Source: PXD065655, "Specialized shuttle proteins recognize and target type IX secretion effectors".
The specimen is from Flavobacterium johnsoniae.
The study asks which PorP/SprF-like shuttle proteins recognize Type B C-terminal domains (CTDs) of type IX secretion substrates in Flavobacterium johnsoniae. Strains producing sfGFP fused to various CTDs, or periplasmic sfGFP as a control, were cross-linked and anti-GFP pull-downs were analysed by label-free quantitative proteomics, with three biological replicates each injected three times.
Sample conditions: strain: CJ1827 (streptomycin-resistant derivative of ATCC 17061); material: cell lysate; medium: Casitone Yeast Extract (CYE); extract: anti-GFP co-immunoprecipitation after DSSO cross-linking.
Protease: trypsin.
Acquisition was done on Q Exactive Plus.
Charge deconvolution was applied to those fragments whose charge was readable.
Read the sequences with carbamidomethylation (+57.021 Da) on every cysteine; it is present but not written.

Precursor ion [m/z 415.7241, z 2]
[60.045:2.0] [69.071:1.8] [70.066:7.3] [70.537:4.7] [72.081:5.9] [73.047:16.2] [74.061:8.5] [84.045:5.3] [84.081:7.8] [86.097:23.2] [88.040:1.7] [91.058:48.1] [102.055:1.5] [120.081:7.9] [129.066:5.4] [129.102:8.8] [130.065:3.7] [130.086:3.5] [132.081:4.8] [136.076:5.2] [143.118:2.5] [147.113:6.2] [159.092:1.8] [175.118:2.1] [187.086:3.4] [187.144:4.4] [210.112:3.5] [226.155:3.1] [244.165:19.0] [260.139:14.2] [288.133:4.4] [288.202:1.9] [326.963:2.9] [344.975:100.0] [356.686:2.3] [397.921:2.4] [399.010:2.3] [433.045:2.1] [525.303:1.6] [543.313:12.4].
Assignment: TWEGLPK [90%]
Formula: C39H59N9O11; Calculated mass: 829.4334 Da; Precursor error: +0.3 ppm; Bond coverage: 3 of 6; Measured neutral mass: 829.434 Da; Order not shown by the fragments: T1-W2, E3-L5
Fragment assignments: 70.066: immonium P; 74.061: a1; 84.045: immonium E-H2O; 84.081: immonium K-NH3; 86.097: immonium L/I; 102.055: immonium E; 129.102: y1-H2O; 130.086: y1-NH3; 147.113: y1; 159.092: immonium W; 226.155: y2-H2O; 244.165: y2; 260.139: a2; 288.133: b2; 356.686: y6-NH3^2; 525.303: y5-H2O; 543.313: y5